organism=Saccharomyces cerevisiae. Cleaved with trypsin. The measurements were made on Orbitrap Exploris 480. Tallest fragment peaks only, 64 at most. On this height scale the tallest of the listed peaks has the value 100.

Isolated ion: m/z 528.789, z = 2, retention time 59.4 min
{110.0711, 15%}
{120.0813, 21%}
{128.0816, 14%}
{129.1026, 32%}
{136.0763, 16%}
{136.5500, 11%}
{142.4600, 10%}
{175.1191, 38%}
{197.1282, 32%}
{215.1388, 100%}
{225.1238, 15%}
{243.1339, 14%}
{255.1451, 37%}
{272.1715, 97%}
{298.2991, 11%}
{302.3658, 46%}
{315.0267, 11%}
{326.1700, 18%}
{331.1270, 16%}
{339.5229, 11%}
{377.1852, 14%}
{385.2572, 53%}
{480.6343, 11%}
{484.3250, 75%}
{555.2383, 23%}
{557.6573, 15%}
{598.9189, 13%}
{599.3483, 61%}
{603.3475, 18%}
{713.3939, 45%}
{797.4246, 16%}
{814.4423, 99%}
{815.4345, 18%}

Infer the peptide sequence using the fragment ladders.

Charge 2+ and m/z 528.789 put the neutral mass of the precursor at 1055.563 Da.

y-ion ladder, read starting at the C-terminus, from H2O plus a proton (19.018):
y1 175.1191: +156.1013 = R
y2 272.1715: +97.0524 = P
y3 385.2572: +113.0857 = L/I
y4 484.3250: +99.0678 = V
y5 599.3483: +115.0233 = D
y6 713.3939: +114.0456 = N
y7 814.4423: +101.0484 = T
MH+ minus the last y ion: 242.13 = a gap consistent with E + L/I, or K + N

Together the steps give <242.13>TNDVLPR, with each open stretch written as its mass. Mass does not tell L from I, so L stands for either.

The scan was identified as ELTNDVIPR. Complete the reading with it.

242.13 Da is EL, whose residues add up to 242.127.
Whole peptide: calculated 1055.561 Da, measured 1055.563.

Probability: 0.99
Matched peaks:
- y1+, 175.1191
- y2+, 272.1715
- y3+, 385.2572
- y4+, 484.3250
- y5+, 599.3483
- y6+, 713.3939
- y7+, 814.4423
- b2+, 243.1339
- y2-NH3+, 255.1451
- b2-H2O+, 225.1238
- b3-H2O+, 326.1700
- b5-H2O+, 555.2383
- a2+, 215.1388
- internal-TND, 331.1270